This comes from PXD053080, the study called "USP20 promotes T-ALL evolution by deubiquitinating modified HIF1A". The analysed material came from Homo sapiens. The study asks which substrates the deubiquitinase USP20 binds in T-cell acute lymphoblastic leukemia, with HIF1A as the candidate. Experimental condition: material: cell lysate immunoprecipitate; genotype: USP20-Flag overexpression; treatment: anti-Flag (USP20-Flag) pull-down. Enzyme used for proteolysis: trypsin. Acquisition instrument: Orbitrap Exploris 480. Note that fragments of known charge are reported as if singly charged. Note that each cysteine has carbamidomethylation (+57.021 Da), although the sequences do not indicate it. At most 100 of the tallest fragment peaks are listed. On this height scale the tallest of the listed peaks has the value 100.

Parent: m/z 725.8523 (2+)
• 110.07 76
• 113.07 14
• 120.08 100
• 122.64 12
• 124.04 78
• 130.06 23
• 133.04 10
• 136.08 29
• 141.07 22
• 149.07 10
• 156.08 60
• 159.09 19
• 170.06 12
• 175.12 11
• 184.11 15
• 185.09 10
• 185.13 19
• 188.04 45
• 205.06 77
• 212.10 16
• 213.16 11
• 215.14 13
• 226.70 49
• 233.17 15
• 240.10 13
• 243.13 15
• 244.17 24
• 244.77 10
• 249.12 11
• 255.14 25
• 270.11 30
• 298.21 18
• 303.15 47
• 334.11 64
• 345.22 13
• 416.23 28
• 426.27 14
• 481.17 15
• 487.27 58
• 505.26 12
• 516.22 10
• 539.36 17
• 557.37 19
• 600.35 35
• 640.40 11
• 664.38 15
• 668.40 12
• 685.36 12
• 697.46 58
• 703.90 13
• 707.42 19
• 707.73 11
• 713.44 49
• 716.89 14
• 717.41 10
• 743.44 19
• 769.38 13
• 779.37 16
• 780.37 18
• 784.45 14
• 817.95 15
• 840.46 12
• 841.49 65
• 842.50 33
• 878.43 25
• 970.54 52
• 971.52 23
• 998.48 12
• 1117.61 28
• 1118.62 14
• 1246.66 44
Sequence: GM[Oxidation]EFEGAIIALFH
Estimated confidence: near certain, 99%
Modifications: oxidation on M2 | Precursor mass error: -4.3 ppm | Source protein: Protein transport protein Sec61 subunit alpha isoform 1 (SEC61A1, P61619) | Position in protein: 206-218 | Residues whose order the peaks leave open: G1-M2, G6-A7
Fragment matches: immonium H = 110.07, immonium F = 120.08, b2-CH4SO+ = 141.07, y1+ = 156.08, int(AI) = 185.13, b2+ = 205.06, b3-CH4SO+ = 270.11, int(AII) = 298.21, y2+ = 303.15, b3+ = 334.11, y3+ = 416.23, b4+ = 481.17, y4+ = 487.27, y5+ = 600.35, y6+ = 713.44, y8+ = 841.49, y9+ = 970.54, y10+ = 1117.61, y11+ = 1246.66